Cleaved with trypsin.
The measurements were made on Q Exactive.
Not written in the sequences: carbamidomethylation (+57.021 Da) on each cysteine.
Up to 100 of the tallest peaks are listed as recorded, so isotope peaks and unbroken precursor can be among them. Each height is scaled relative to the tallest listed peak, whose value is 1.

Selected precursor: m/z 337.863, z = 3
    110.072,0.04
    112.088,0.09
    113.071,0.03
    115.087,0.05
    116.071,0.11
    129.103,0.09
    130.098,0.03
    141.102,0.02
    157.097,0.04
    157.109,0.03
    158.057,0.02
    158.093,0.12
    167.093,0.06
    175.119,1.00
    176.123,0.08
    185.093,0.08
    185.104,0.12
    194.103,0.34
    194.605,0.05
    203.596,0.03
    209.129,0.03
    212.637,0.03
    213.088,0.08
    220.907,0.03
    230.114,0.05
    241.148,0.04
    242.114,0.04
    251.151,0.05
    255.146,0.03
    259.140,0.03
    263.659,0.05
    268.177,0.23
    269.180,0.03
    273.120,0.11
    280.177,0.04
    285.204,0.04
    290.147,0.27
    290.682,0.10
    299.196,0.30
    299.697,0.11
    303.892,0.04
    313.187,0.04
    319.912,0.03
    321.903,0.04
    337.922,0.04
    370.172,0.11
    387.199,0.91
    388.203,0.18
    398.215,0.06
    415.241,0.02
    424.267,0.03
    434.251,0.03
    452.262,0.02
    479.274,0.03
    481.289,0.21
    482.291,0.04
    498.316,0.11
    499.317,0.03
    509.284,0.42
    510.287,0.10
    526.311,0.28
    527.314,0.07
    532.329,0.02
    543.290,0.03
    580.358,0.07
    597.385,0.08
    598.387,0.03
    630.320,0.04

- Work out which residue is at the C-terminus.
  R, arginine.

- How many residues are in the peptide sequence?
  9 residues.

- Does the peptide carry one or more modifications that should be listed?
  No modifications to list.

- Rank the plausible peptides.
  KRPSGVPDR (0.99)

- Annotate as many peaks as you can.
  y1 +R (175.12), y2 +D (290.15), y3 +P (387.20), y3 2+ (194.10), y5 +GV (543.29), y6 +S (630.32), b2 +KR (285.20), b5 +PSG (526.31), b5 2+ (263.66), y1-H2O (157.11), y1-NH3 (158.09), y2-NH3 (273.12), y3-NH3 (370.17), b2-NH3 (268.18), b4-NH3 (452.26), b5-NH3 (509.28), b5-NH3 2+ (255.15), a5 (498.32), GV-CO internal (129.10), GV internal (157.10), PS internal (185.09), PD internal (213.09), PSG internal (242.11), RPSG internal (398.22), imm. R-NH3 (112.09), y1 M+1 (176.12), y3 2+ M+1 (194.61), b2-NH3 M+1 (269.18), y3 M+1 (388.20), a5 M+1 (499.32), b5-NH3 M+1 (510.29), b5 M+1 (527.31)

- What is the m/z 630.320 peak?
  You are looking at y6 at m/z 630.320, which corresponds to the last 6 residues (SGVPDR), charge 1+.